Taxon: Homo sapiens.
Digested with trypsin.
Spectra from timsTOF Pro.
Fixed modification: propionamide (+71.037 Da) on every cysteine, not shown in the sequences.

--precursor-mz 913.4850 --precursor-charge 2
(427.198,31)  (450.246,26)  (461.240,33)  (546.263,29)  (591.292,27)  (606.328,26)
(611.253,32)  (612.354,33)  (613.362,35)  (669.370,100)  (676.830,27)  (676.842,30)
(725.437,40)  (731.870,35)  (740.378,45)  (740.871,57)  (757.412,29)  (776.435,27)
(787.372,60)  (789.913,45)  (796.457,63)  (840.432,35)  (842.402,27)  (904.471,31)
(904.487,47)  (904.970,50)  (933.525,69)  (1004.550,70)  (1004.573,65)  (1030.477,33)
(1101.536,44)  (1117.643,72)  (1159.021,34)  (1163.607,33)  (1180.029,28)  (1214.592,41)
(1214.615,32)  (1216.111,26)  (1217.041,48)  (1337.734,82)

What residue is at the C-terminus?
It is lysine (K).

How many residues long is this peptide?
Length: 17 residues.

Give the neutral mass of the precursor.
1824.955 Da = 2 × (m/z − 1.00728).

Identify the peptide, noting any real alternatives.
TSSNVGYLAHAIHQVTK
How sure: high

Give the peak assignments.
ion	m/z
internal-AIHQ	450.246
b_6	546.263
y_5	612.354
y_12²⁺	669.370
y_6	725.437
b_14-NH3²⁺	731.870
b_14²⁺	740.378
b_15²⁺	789.913
y_7	796.457
b_16²⁺	840.432
precursor-H2O²⁺	904.471
precursor-NH3²⁺	904.970
y_8	933.525
y_9	1004.573
b_10	1030.477
b_11	1101.536
y_10	1117.643
b_12	1214.615
y_12	1337.734

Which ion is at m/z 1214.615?
The annotation at m/z 1214.615 is b_12, which stands for the first 12 residues (TSSNVGYLAHAI), charge 1+.

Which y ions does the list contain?
y5, y6, y7, y8, y9, y10 and y12.

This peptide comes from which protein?
Aspartate aminotransferase, mitochondrial (GOT2, P00505), residues 414 to 430.